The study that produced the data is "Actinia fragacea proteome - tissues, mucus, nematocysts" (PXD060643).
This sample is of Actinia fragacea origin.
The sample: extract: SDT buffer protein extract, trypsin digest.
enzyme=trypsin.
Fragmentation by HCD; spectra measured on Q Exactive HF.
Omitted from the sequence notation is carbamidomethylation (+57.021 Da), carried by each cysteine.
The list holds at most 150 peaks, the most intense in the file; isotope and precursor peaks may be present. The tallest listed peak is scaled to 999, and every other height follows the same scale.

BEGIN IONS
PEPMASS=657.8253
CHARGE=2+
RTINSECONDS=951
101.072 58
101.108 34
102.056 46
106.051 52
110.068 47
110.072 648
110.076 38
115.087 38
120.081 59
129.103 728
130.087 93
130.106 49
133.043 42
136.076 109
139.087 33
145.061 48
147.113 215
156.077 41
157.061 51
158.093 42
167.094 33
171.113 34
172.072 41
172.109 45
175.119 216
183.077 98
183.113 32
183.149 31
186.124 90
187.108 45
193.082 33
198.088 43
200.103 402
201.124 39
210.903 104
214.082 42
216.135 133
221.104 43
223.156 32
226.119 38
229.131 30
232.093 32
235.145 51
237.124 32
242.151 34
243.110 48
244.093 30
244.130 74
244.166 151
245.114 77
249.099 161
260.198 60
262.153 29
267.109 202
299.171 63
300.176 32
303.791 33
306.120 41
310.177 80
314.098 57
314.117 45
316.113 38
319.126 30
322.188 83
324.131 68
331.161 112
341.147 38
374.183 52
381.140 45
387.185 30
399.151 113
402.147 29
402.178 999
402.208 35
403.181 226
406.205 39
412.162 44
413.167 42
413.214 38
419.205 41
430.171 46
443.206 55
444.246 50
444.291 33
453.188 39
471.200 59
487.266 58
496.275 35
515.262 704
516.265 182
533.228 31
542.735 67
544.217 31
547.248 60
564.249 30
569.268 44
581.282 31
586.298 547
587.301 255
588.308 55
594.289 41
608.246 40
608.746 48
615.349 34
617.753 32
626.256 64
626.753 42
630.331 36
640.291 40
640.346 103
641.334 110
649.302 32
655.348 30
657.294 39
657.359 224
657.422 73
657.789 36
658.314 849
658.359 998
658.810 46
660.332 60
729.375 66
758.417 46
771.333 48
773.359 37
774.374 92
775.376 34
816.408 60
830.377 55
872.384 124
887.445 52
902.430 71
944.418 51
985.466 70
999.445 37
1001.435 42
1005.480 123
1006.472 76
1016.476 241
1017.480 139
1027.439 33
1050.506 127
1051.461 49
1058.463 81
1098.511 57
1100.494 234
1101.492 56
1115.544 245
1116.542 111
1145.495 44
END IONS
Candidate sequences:
* AQVNQNLENER, probability 0.99
Error: +2.8 ppm
Bonds covered: 7 of 10
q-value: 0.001
Source protein: Kinesin-like protein KIF16B (LOC116303782, A0A6P8ISD2)
Location: 1147-1157
Order taken from the database: A1-Q2, E8-E10
Assigned peaks:
175.12 y1+
547.25 y4+
660.33 y5+
774.37 y6+
902.43 y7+
1016.48 y8+
1115.54 y9+
200.10 b2+
299.17 b3+
413.21 b4+
158.09 y1-NH3+
443.21 y7-NH3++
999.45 y8-NH3+
1098.51 y9-NH3+
183.08 b2-NH3+
172.11 a2+
101.07 imm Q
102.06 imm E
775.38 y6+ isotope
1017.48 y8+ isotope
1116.54 y9+ isotope
Likely also present: EHYASPDIQEK (2+), giving y1+ 147.11, b2+ 267.11, b3+ 430.17, y6+ 729.38, y7+ 816.41, y8+ 887.45, y9+ 1050.51